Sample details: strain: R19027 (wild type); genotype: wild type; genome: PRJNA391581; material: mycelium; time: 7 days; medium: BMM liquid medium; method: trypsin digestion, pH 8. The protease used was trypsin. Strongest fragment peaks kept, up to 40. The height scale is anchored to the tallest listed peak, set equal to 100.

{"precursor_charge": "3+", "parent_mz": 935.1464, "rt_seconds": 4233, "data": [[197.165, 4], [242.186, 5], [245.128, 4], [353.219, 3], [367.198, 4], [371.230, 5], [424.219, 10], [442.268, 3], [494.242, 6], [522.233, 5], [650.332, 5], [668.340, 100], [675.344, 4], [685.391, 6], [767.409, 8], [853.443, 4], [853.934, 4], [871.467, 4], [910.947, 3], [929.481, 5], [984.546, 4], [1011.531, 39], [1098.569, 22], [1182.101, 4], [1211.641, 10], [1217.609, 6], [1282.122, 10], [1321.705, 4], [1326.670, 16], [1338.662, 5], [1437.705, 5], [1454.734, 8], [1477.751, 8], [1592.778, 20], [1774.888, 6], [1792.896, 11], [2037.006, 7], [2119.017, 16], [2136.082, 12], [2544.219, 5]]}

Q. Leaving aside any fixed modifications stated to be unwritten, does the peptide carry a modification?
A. No modifications to list.

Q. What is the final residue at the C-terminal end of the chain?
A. Lysine, symbol K.

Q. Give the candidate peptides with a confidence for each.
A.
#1 KLEAGSVWINNHQDLSPFVPFGGYK | 99%

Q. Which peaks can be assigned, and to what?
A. b_2 (242.19) | PF internal (245.13) | b_3-H2O (353.22) | y_3 (367.20) | b_3 (371.23) | y_4 (424.22) | b_4 (442.27) | PFGGY internal (522.23) | y_6 (668.34) | b_12++ (675.34) | b_7 (685.39) | y_7 (767.41) | b_15++ (853.44) | b_8 (871.47) | p-NH3+++ (929.48) | b_9 (984.55) | y_9 (1011.53) | y_10 (1098.57) | b_21-NH3++ (1182.10) | y_11 (1211.64) | y_12 (1326.67) | y_13-NH3 (1437.71) | y_13 (1454.73) | b_13 (1477.75) | b_14 (1592.78) | b_16-H2O (1774.89) | b_16 (1792.90) | b_18 (2037.01) | y_18 (2119.02) | b_19 (2136.08) | y_23-H2O (2544.22)

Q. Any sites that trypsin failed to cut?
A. 1, namely after K1.